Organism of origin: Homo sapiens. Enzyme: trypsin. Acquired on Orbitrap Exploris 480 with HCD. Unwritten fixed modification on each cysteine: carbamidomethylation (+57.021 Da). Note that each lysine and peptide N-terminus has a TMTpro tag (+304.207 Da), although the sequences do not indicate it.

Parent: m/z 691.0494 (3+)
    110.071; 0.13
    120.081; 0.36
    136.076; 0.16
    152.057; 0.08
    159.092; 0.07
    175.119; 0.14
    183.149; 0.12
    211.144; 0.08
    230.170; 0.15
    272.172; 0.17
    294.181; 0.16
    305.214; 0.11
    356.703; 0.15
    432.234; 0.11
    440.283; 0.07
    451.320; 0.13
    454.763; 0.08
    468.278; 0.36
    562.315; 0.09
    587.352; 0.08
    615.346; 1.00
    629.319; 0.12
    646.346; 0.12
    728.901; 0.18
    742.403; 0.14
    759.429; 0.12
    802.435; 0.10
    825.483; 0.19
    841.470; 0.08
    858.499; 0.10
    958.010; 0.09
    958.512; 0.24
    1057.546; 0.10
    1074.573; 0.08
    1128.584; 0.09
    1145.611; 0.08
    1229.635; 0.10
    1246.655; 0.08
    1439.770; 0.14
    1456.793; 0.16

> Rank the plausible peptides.
YFPLTASEVLSMRPR, very high, 99%

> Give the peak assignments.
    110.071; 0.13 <none>
    120.081; 0.36 <immonium F>
    136.076; 0.16 <immonium Y>
    152.057; 0.08 <none>
    159.092; 0.07 <none>
    175.119; 0.14 <y1>
    183.149; 0.12 <int. PL-CO>
    211.144; 0.08 <int. PL>
    230.170; 0.15 <none>
    272.172; 0.17 <y2>
    294.181; 0.16 <none>
    305.214; 0.11 <intact tag>
    356.703; 0.15 <none>
    432.234; 0.11 <none>
    440.283; 0.07 <a1>
    451.320; 0.13 <none>
    454.763; 0.08 <none>
    468.278; 0.36 <b1>
    562.315; 0.09 <none>
    587.352; 0.08 <a2>
    615.346; 1.00 <b2>
    629.319; 0.12 <y5-NH3>
    646.346; 0.12 <y5>
    728.901; 0.18 <y13++>
    742.403; 0.14 <y6-NH3>
    759.429; 0.12 <y6>
    802.435; 0.10 <y14++>
    825.483; 0.19 <b4>
    841.470; 0.08 <y7-NH3>
    858.499; 0.10 <y7>
    958.010; 0.09 <none>
    958.512; 0.24 <none>
    1057.546; 0.10 <y9-NH3>
    1074.573; 0.08 <y9>
    1128.584; 0.09 <y10-NH3>
    1145.611; 0.08 <y10>
    1229.635; 0.10 <y11-NH3>
    1246.655; 0.08 <y11>
    1439.770; 0.14 <y13-NH3>
    1456.793; 0.16 <y13>

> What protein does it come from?
Ankyrin repeat and SAM domain-containing protein 1A (ANKS1A, Q92625), residues 427 to 441.